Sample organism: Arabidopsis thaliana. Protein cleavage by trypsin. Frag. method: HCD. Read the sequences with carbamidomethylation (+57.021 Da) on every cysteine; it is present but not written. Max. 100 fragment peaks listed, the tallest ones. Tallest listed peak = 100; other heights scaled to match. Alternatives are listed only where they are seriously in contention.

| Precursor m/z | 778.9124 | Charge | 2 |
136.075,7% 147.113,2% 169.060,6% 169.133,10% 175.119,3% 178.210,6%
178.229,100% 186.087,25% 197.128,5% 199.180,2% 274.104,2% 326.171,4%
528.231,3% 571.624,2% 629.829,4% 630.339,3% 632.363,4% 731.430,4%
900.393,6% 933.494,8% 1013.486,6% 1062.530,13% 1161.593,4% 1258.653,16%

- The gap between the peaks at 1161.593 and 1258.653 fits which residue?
  A difference of 97.060 is observed; it matches proline (P), residue mass 97.053.

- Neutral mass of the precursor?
  The value is 1555.810 Da, the product of (m/z − 1.00728) and 2.

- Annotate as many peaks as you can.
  {"y1": 147.113, "y6": 632.363, "y7": 731.430, "y9": 933.494, "y10": 1062.530, "y11": 1161.593, "y12": 1258.653, "y12^2": 629.829, "b2": 186.087, "b2-NH3": 169.060, "internal SGE": 274.104, "internal PVE": 326.171, "internal PVESD": 528.231}

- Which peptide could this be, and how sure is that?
  1. GQIPVESDVSGEIVK | high

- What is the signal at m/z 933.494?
  The ion y9 gives the peak at m/z 933.494; it corresponds to the last 9 residues (SDVSGEIVK), charge 1+.

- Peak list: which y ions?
  y1, y6, y7, y9, y10, y11 and y12.